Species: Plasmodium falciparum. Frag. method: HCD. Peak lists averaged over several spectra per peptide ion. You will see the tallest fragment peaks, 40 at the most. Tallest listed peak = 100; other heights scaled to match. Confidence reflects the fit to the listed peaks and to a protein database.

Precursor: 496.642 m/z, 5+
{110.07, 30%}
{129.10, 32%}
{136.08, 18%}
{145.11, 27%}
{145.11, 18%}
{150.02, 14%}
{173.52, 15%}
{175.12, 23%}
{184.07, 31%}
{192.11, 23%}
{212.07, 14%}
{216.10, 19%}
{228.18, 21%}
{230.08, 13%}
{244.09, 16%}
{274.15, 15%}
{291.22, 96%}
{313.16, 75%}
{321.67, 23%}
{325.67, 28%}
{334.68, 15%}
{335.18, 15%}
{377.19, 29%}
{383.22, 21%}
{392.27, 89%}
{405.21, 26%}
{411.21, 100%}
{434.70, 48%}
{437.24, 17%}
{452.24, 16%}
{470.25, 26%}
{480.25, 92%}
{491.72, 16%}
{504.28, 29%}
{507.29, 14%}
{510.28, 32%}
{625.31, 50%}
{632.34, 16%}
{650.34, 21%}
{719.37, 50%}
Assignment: [iTRAQ4plex]-EHVDQDNNNNK[iTRAQ4plex]FDNDTK[iTRAQ4plex] (prob. 99%)
PTMs: an iTRAQ 4-plex tag on the N-terminus, an iTRAQ 4-plex tag on K11 and an iTRAQ 4-plex tag on K17
Matched intensity: 54%
Cleavages seen: 10 of 16
Residues the ladder does not order: N8-N14
Peak identities: 110.07 (Imm-H) | 145.11 (cleaved tag) | 216.10 (internal-DQ-28) | 230.08 (internal-DN) | 244.09 (internal-DQ) | 274.15 (b1) | 291.22 (y1) | 313.16 (b4^2) | 377.19 (b5^2) | 383.22 (a2) | 392.27 (y2) | 411.21 (b2) | 434.70 (b6^2) | 491.72 (b7^2) | 507.29 (y3) | 510.28 (b3) | 625.31 (b4)